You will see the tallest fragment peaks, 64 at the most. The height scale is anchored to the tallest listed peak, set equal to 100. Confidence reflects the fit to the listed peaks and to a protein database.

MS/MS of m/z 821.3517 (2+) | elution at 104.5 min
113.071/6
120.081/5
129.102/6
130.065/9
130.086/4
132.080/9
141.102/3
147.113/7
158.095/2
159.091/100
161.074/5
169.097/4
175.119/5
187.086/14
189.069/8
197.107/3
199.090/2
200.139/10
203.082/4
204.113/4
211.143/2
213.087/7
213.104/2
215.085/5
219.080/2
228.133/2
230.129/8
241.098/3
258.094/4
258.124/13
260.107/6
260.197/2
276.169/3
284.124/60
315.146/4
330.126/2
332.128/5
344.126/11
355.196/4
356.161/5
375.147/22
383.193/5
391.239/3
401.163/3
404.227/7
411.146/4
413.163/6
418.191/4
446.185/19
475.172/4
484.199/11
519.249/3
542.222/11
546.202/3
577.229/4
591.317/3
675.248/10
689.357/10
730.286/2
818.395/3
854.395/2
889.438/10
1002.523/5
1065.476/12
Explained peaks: 147.113 [y1 +K] | 260.197 [y2 +L] | 391.239 [y3 +M] | 591.317 [y5 +AE] | 1065.476 [y9] | 189.069 [b2 +GM] | 375.147 [b3 +W] | 446.185 [b4 +A] | 577.229 [b5 +M] | 129.102 [y1-H2O] | 130.086 [y1-NH3] | 161.074 [a2] | 418.191 [a4] | 332.128 [internal MAE] | 344.126 [internal MPD] | 546.202 [internal PDMMA] | 675.248 [internal PDMMAE] | 159.091 [Imm-W]
Possible identities: {"GMWAMPDMMAEMLK": "99%"}
Calculated monoisotopic mass: 1640.6893 Da; Precursor mass error: -0.3 ppm; Cleavages seen: 8 of 13; Protein: Malate synthase G (glcB, A0A0B6ANS5); Protein positions: 510-523

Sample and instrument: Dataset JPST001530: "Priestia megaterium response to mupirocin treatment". Material from Priestia megaterium NBRC 15308 = ATCC 14581 was analysed. The digest was prepared with trypsin. MS instrument: Q Exactive.